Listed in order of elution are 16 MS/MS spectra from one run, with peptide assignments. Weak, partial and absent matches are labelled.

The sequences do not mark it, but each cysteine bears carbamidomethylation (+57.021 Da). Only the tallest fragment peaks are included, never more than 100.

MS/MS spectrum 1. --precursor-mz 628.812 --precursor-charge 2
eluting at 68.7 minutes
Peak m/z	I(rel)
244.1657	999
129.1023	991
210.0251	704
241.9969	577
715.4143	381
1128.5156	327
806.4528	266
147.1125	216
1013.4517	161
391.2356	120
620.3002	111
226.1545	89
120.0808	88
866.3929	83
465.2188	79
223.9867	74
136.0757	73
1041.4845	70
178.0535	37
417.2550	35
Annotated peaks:
- immonium F, 120.0808
- y1-H2O, 129.1023
- immonium Y, 136.0757
- y1, 147.1125
- y2-H2O, 226.1545
- y2, 244.1657
- y3, 391.2356
- p-NH3++, 620.3002
- b8, 866.3929
- b9, 1013.4517
- y9, 1041.4845
- y10, 1128.5156
Best match: KSEASEAYFPK
Posterior probability: 0.99
Calculated mass: 1255.6085 Da
Share of listed intensity explained: 61%
Cleavages seen: 5 of 10

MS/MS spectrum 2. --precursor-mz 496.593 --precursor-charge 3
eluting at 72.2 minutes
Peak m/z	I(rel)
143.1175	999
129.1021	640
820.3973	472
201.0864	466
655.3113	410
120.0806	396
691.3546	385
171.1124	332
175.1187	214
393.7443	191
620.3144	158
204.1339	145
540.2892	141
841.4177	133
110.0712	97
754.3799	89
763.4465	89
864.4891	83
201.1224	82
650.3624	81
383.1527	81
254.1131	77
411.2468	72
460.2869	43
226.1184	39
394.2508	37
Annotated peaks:
- immonium H, 110.0712
- immonium F, 120.0806
- y1, 175.1187
- y3, 411.2468
- y4, 540.2892
- y5, 655.3113
- y6, 754.3799
- y7, 841.4177
Best match: KGSVQFSVDEHVR
Posterior probability: 0.99
Calculated mass: 1486.7528 Da
Share of listed intensity explained: 26%
Cleavages seen: 6 of 12

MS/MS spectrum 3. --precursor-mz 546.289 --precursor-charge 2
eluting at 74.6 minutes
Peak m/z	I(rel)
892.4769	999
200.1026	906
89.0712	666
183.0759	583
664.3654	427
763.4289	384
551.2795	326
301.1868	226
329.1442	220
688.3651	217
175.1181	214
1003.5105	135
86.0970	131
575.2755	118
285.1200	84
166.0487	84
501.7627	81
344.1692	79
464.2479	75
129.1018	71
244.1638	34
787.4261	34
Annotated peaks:
- immonium L/I, 86.0970
- y1-H2O, 129.1018
- b2-NH3, 183.0759
- b2, 200.1026
- y2, 244.1638
- y3, 301.1868
- b3, 329.1442
- y4, 464.2479
- y9-H2O++, 501.7627
- y5, 551.2795
- y6, 664.3654
- y7, 763.4289
- y8, 892.4769
- y9-NH3, 1003.5105
Best match: AQEVISYGPK
Posterior probability: 0.99
Calculated mass: 1090.5659 Da
Share of listed intensity explained: 75%
Cleavages seen: 7 of 9

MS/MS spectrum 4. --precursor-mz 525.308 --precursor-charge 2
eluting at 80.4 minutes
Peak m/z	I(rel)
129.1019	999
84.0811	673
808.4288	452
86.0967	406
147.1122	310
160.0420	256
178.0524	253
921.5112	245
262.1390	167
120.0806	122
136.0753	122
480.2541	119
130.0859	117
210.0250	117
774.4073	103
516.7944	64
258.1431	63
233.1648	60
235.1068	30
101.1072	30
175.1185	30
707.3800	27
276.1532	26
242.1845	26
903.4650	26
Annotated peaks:
- immonium K-NH3, 84.0811
- immonium L/I, 86.0967
- a1, 101.1072
- immonium F, 120.0806
- y1, 175.1185
- b2, 242.1845
- y4, 480.2541
- p-NH3++, 516.7944
- y6, 707.3800
- y7, 808.4288
- y8, 921.5112
Best match: KLTNIGTFR
Posterior probability: 0.50
Could also be: KLTNLGTFR - 0.50

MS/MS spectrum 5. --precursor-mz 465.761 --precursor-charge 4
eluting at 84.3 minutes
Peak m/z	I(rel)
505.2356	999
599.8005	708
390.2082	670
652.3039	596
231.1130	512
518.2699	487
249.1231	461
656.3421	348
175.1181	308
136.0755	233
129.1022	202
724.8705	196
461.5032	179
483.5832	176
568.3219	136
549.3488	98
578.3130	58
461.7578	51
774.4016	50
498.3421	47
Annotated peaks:
- immonium Y, 136.0755
- y1, 175.1181
- p-NH3++++, 461.5032
- b8-NH3++, 461.7578
- y12+++, 483.5832
- y9++, 518.2699
- b5, 549.3488
- y10++, 599.8005
- y11++, 656.3421
- y12++, 724.8705
- y13++, 774.4016
Best match: KAIVHLYNATSPSFRR
Posterior probability: 0.90
Calculated mass: 1859.0166 Da
Share of listed intensity explained: 44%
Cleavages seen: 6 of 15

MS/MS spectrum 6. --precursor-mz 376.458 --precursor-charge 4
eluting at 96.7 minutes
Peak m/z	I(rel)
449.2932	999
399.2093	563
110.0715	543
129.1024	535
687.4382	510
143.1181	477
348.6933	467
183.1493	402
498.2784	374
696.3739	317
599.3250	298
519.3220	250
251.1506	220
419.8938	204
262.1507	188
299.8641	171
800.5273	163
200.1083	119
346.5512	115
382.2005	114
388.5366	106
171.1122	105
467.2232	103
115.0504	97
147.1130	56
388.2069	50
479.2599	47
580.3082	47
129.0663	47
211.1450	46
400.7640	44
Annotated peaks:
- immonium H, 110.0715
- b2, 115.0504
- y3++, 200.1083
- y2, 262.1507
- y6++, 348.6933
- y10+++, 388.2069
- y3, 399.2093
- LHTD internal, 467.2232
- y4, 498.2784
- y5, 599.3250
- y6, 696.3739
Best match: GGLLHTDLPTVHSR
Posterior probability: 0.99
Calculated mass: 1501.8001 Da
Share of listed intensity explained: 40%
Cleavages seen: 7 of 13

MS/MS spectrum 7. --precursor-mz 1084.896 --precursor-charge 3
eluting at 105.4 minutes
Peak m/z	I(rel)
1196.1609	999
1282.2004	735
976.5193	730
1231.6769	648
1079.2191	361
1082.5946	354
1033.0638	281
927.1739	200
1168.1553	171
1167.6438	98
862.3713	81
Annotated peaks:
- b8, 862.3713
- y20++, 976.5193
- y21++, 1033.0638
- p-NH3+++, 1079.2191
- y22++, 1082.5946
- y24++, 1167.6438
- y24++ isotope, 1168.1553
- y25++, 1196.1609
- y26++, 1231.6769
- y27++, 1282.2004
Best match: SEEESKTAGGIVLPGSAAEKPNRGEVVAVGTGR
Posterior probability: 0.60

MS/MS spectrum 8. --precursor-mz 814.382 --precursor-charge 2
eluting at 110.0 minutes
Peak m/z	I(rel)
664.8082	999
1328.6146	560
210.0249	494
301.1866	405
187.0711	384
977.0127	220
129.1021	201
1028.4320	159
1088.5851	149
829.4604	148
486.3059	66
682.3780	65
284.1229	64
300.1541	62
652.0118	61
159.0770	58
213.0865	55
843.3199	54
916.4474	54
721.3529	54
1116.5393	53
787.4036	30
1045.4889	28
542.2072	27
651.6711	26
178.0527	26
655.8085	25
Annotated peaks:
- y1-H2O, 129.1021
- a2, 159.0770
- b2, 187.0711
- PD internal, 213.0865
- PDA internal, 284.1229
- b3, 300.1541
- y3, 301.1866
- y5, 486.3059
- PDAEE internal, 542.2072
- y12-H2O++, 655.8085
- y12++, 664.8082
- y13++, 721.3529
- y7, 787.4036
- y8, 916.4474
- y9, 1045.4889
- y10, 1116.5393
- y12, 1328.6146
Best match: DALPDAEEWDGKPGK
Posterior probability: 0.99
Calculated mass: 1626.7526 Da
Share of listed intensity explained: 69%
Cleavages seen: 8 of 14

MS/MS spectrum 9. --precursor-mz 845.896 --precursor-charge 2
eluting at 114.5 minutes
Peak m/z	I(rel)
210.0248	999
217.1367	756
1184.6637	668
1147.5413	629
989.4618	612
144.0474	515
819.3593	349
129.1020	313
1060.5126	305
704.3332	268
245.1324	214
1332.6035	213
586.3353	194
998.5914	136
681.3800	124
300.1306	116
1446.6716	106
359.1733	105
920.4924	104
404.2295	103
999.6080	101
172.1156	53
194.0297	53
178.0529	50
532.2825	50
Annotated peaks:
- y1-H2O, 129.1020
- a2, 217.1367
- b2, 245.1324
- NGQ internal, 300.1306
- b3, 359.1733
- y3, 404.2295
- y4, 532.2825
- y6, 704.3332
- y7, 819.3593
- y9, 989.4618
- y10, 1060.5126
- y11, 1147.5413
- y13, 1332.6035
- y14, 1446.6716
Best match: MINGQSAGIDGDQWAK
Posterior probability: 0.99
Calculated mass: 1689.7781 Da
Share of listed intensity explained: 58%
Cleavages seen: 9 of 15

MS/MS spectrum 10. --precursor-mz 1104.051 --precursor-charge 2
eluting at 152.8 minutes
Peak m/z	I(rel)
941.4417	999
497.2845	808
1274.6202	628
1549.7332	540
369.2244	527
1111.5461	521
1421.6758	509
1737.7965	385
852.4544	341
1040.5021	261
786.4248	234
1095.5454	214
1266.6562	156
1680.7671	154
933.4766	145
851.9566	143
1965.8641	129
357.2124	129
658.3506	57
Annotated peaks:
- b3, 357.2124
- y3, 369.2244
- y4, 497.2845
- b6, 658.3506
- b8, 786.4248
- b9, 933.4766
- y9, 941.4417
- y10, 1040.5021
- p-NH3++, 1095.5454
- y11, 1111.5461
- b12, 1266.6562
- y12, 1274.6202
- y13, 1421.6758
- y15, 1549.7332
- y16, 1680.7671
- y17, 1737.7965
Best match: IKDLGMGAFYAVGQGSDQPPR
Posterior probability: 0.99
Calculated mass: 2206.0841 Da
Share of listed intensity explained: 91%
Cleavages seen: 11 of 20

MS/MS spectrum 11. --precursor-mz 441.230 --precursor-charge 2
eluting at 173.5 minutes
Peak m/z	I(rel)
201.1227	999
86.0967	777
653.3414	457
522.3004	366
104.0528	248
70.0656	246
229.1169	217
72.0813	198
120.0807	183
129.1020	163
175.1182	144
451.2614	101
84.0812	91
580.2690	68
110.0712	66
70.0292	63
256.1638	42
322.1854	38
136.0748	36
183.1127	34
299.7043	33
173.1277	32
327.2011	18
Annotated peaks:
- immonium L/I, 86.0967
- immonium M, 104.0528
- immonium Y, 136.0748
- y1, 175.1182
- a2, 201.1227
- b2, 229.1169
- y3, 451.2614
- y4, 522.3004
- y5, 653.3414
Best match: DLMAYLR
Posterior probability: 0.95
Calculated mass: 880.4477 Da
Share of listed intensity explained: 72%
Cleavages seen: 4 of 6

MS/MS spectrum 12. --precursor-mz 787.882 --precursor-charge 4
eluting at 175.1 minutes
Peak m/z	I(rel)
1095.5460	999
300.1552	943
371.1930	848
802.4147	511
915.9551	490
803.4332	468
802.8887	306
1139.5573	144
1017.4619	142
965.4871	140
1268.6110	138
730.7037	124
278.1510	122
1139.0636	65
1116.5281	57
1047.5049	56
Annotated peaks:
- y2, 278.1510
- b3, 300.1552
- b4, 371.1930
- y19+++, 730.7037
- y16++, 915.9551
- y17++, 965.4871
- y19++, 1095.5460
- y20++, 1139.0636
- y20++ isotope, 1139.5573
- y23++, 1268.6110
Best match: DALAIEGSDSPYVNILVARPDNKDSDDMK
Posterior probability: 0.90
Calculated mass: 3147.5030 Da
Share of listed intensity explained: 72%
Cleavages seen: 8 of 28

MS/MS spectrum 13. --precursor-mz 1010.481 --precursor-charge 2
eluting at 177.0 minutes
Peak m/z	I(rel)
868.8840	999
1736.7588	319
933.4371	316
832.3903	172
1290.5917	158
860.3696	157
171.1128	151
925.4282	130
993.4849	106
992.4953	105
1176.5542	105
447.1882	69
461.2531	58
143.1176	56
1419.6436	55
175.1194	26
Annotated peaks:
- a2, 143.1176
- b2, 171.1128
- PGYE internal, 447.1882
- y3, 461.2531
- y7, 832.3903
- y15-NH3++, 860.3696
- y15++, 868.8840
- y16++, 925.4282
- y8, 933.4371
- y10, 1176.5542
- y11, 1290.5917
- y12, 1419.6436
- y15, 1736.7588
Best match: GILPGYENGWTGANEWQK
Posterior probability: 0.85
Calculated mass: 2018.9486 Da
Share of listed intensity explained: 92%
Cleavages seen: 8 of 17

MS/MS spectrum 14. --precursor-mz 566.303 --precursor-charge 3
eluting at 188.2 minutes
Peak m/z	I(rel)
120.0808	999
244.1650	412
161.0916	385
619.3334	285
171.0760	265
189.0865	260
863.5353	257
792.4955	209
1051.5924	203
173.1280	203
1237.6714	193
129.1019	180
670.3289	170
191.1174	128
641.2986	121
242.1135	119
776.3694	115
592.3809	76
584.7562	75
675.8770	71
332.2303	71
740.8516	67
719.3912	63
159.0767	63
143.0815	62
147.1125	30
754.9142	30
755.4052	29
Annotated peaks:
- immonium F, 120.0808
- y1-H2O, 129.1019
- y1, 147.1125
- SA internal, 159.0767
- a2, 161.0916
- b2-H2O, 171.0760
- b2, 189.0865
- b3-H2O, 242.1135
- y3, 332.2303
- y5, 592.3809
- y12++, 619.3334
- y13++, 675.8770
- y14++, 719.3912
- y15++, 754.9142
- y7, 792.4955
- y8, 863.5353
- y10, 1051.5924
- y12, 1237.6714
Best match: TSASIGEGMASLFLGKK
Posterior probability: 0.99
Calculated mass: 1695.8866 Da
Share of listed intensity explained: 73%
Cleavages seen: 10 of 16

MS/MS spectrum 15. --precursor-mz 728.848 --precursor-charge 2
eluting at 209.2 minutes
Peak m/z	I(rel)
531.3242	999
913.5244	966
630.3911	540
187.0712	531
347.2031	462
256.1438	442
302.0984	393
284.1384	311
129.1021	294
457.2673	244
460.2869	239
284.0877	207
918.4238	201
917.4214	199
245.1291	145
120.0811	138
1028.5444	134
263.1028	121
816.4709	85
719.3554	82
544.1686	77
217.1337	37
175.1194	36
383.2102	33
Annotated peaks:
- y1, 175.1194
- GE internal, 187.0712
- PW-CO internal, 256.1438
- GED-H2O internal, 284.0877
- PW internal, 284.1384
- GED internal, 302.0984
- y3, 347.2031
- PWV internal, 383.2102
- y8++, 457.2673
- y4, 460.2869
- y5, 531.3242
- b5, 544.1686
- y6, 630.3911
- y7, 816.4709
- y8, 913.5244
- y9, 1028.5444
Best match: (-17.03)-QMGEDPWVAITAR
Posterior probability: 0.99
Calculated mass: 1455.6816 Da
Share of listed intensity explained: 82%
Cleavages seen: 8 of 12

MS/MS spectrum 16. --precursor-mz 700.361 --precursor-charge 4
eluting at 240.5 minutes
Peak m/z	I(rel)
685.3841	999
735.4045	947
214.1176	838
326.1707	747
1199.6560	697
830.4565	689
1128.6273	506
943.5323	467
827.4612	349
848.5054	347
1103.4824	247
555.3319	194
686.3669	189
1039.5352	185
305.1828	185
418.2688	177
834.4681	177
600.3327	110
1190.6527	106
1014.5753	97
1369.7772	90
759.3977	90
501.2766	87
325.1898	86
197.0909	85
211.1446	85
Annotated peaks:
- b2-NH3, 197.0909
- PI internal, 211.1446
- b2, 214.1176
- y3, 305.1828
- NPI internal, 325.1898
- PID internal, 326.1707
- y4, 418.2688
- y5, 555.3319
- y11++, 600.3327
- y13++, 685.3841
- y16++, 827.4612
- y7, 830.4565
- y8, 943.5323
- y9, 1014.5753
- y10, 1128.6273
- y11, 1199.6560
- y13, 1369.7772
Best match: VNPIDFENSEGNLGIANALFQHLASK
Posterior probability: 0.90
Calculated mass: 2797.4035 Da
Share of listed intensity explained: 73%
Cleavages seen: 11 of 25

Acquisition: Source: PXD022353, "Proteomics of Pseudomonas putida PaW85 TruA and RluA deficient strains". The sample was taken from Pseudomonas putida KT2440. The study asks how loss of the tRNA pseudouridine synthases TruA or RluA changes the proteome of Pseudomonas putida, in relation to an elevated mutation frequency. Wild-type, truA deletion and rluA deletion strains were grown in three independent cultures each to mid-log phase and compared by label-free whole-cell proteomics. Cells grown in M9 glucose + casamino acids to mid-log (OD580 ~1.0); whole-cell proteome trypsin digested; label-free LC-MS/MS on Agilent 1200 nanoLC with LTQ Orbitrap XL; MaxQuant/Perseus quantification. The sample: strain: PaW85 (KT2440 isogenic); material: whole cells; genotype: rluA deletion; medium: M9 glucose + casamino acids; time: mid-log phase. Digestion of the proteins employed trypsin. Measurements were performed with LTQ Orbitrap XL as the instrument.